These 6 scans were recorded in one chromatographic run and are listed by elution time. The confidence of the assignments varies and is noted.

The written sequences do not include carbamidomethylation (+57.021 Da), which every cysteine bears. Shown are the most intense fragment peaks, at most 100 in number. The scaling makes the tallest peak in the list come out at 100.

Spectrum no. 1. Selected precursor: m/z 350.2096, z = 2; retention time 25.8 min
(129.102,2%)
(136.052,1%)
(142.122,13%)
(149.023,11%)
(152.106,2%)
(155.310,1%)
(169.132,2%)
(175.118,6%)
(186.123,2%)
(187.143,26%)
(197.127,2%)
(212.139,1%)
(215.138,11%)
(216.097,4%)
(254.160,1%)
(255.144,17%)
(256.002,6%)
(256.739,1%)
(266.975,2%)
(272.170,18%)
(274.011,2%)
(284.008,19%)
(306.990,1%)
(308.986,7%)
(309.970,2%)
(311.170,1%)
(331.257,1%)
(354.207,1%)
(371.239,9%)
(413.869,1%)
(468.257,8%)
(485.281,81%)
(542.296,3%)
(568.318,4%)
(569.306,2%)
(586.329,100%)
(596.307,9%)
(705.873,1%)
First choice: ITNVPR
Probability: 0.99
Fragment matches: y1 = 175.118 | a2 = 187.143 | b2-H2O = 197.127 | b2 = 215.138 | internal-TN = 216.097 | y2-H2O = 254.160 | y2-NH3 = 255.144 | y2 = 272.170 | b3-H2O = 311.170 | y3 = 371.239 | y4-NH3 = 468.257 | y4 = 485.281 | y5-H2O = 568.318 | y5-NH3 = 569.306 | y5 = 586.329

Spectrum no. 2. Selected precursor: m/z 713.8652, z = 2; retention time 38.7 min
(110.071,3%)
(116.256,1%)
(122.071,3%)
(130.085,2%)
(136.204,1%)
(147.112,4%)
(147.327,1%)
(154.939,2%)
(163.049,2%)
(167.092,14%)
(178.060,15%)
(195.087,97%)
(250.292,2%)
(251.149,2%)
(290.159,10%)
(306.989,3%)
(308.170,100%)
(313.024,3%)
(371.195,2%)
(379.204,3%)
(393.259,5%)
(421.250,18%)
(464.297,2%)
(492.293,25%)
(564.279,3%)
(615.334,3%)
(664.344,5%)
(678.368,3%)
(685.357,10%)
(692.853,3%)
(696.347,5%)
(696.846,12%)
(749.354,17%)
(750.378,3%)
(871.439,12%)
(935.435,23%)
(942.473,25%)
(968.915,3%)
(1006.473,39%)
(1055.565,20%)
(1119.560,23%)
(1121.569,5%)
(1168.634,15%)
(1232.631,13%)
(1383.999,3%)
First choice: GHLIAWANNM(+15.99)GVK
Probability: 0.99
Fragment matches: imm(H) = 110.071 | y1-NH3 = 130.085 | y1 = 147.112 | a2 = 167.092 | b2 = 195.087 | internal-HL = 251.149 | b3-H2O = 290.159 | b3 = 308.170 | a4 = 393.259 | b4 = 421.250 | a5 = 464.297 | b5 = 492.293 | y5 = 564.279 | b6 = 678.368 | y12 2+ = 685.357 | y7 = 749.354 | y8-CH4SO = 871.439 | y8 = 935.435 | y9-CH4SO = 942.473 | y9 = 1006.473 | y10-CH4SO = 1055.565 | y10 = 1119.560 | y11-CH4SO = 1168.634 | y11 = 1232.631

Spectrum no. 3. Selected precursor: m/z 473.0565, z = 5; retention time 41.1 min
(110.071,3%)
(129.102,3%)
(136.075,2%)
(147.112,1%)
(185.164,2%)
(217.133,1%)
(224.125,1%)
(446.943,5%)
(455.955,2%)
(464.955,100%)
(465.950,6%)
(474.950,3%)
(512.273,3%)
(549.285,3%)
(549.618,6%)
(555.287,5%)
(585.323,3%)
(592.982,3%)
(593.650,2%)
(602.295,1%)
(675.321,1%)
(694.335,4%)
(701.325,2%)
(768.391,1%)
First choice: KVVEELEDRPELQHVYLHK
Probability: 0.60
Fragment matches: imm(H) = 110.071 | y1-H2O = 129.102 | imm(Y) = 136.075 | y1 = 147.112 | y12 3+ = 512.273 | y13 3+ = 555.287 | b5 = 585.323 | y14 3+ = 592.982

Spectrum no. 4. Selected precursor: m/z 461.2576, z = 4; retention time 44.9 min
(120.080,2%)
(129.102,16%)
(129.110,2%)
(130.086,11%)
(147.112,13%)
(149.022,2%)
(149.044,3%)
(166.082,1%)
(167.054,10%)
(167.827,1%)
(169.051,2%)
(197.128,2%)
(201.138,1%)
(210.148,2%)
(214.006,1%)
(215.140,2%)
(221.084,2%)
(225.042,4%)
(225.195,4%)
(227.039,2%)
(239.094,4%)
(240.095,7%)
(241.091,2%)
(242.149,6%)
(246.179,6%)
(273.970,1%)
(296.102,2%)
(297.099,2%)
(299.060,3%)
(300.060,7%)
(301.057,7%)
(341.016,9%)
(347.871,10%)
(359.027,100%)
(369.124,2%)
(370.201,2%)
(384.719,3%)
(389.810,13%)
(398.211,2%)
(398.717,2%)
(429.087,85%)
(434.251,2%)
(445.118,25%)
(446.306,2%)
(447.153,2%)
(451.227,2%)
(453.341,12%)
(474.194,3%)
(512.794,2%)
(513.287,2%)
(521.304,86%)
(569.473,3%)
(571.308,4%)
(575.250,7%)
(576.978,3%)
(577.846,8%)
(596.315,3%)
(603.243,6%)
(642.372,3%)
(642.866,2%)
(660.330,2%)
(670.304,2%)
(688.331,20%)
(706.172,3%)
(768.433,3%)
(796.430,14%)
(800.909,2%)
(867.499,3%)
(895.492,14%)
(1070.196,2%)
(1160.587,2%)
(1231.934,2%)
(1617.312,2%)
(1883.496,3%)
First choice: IKEGMEIPNLRDSLVK
Probability: 0.99
Fragment matches: y1-H2O = 129.102 | y1-NH3 = 130.086 | y1 = 147.112 | y4-NH3 2+ = 215.140 | y2 = 246.179 | y9 3+ = 347.871 | internal-EGME = 447.153 | y9-NH3 2+ = 512.794 | y9 2+ = 521.304 | y15 3+ = 576.978 | y10 2+ = 577.846 | internal-PNLRD = 596.315 | y11 2+ = 642.372 | b6 = 688.331 | y14 2+ = 800.909

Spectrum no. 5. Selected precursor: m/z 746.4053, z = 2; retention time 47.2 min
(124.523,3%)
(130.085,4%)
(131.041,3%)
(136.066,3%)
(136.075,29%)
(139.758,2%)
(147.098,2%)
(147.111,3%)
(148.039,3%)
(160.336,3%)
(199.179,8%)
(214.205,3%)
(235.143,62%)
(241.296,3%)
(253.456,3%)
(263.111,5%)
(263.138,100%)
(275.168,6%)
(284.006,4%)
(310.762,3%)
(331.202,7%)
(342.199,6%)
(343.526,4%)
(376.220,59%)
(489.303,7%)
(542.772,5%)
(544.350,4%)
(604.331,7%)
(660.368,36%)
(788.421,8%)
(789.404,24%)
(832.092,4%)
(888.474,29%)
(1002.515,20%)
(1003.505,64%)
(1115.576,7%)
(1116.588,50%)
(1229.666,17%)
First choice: VYLLDVQ(+0.98)GNITQK
Probability: 0.95
Fragment matches: y1-NH3 = 130.085 | imm(Y) = 136.075 | y1 = 147.111 | a2 = 235.143 | b2 = 263.138 | y2 = 275.168 | internal-LLD = 342.199 | b3 = 376.220 | b4 = 489.303 | b5 = 604.331 | y6 = 660.368 | y7 = 789.404 | y8 = 888.474 | b9 = 1003.505 | b10 = 1116.588 | y11 = 1229.666

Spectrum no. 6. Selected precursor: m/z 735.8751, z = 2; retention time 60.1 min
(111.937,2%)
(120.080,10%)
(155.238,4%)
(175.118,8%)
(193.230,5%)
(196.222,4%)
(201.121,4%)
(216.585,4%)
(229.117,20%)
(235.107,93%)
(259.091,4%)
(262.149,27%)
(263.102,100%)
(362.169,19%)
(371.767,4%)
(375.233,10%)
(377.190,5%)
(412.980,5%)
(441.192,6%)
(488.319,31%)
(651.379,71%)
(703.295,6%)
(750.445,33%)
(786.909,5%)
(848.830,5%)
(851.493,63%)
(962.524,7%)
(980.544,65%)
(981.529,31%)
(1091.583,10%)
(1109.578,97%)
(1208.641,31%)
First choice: N(+0.98)FVEETVYLLSR
Probability: 0.99
Fragment matches: imm(F) = 120.080 | y1 = 175.118 | internal-TV = 201.121 | internal-VE = 229.117 | a2 = 235.107 | internal-EE = 259.091 | y2 = 262.149 | b2 = 263.102 | b3 = 362.169 | y3 = 375.233 | y4 = 488.319 | y5 = 651.379 | b6-H2O = 703.295 | y6 = 750.445 | y7 = 851.493 | y8-H2O = 962.524 | y8 = 980.544 | y9 = 1109.578 | y10 = 1208.641

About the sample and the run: Material from Homo sapiens was analysed. Proteolysis: trypsin. Fragment ions were generated by HCD.